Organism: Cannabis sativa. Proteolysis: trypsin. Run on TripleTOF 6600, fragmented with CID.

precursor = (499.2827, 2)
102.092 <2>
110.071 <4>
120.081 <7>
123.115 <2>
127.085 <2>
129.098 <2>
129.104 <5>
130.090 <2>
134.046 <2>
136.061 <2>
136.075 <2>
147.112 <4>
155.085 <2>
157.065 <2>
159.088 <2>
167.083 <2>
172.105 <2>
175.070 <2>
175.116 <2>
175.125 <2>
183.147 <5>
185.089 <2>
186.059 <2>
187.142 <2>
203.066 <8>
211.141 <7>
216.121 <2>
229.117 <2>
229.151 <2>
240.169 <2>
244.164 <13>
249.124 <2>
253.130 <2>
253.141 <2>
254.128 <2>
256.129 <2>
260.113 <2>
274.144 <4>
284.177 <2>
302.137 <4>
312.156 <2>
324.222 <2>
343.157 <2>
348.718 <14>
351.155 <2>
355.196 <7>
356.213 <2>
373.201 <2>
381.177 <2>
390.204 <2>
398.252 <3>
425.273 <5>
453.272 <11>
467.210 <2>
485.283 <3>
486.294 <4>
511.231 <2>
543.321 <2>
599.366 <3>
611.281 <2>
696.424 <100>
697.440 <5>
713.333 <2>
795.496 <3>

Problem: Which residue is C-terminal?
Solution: The residue is lysine (K).

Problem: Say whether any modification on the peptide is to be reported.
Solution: No, none to report.

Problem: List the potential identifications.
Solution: {"SDVPIIEPK": 0.99}

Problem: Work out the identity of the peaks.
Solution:
- 147.112: y1
- 175.070: a2
- 203.066: b2
- 244.164: y2
- 274.144: a3
- 302.137: b3
- 312.156: internal DVP
- 348.718: y6++
- 355.196: y3-H2O
- 373.201: y3
- 381.177: b4-H2O
- 398.252: y7++
- 453.272: internal PIIE
- 486.294: y4
- 599.366: y5
- 696.424: y6
- 795.496: y7

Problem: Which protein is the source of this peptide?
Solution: NAD(P)H dehydrogenase (quinone) (LOC115707421, A0AB40E843), residues 58 to 66.

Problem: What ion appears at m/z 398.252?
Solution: What appears at m/z 398.252 is y7++, namely the last 7 residues (VPIIEPK), charge 2+.

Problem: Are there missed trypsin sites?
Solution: None.

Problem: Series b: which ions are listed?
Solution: b2 and b3.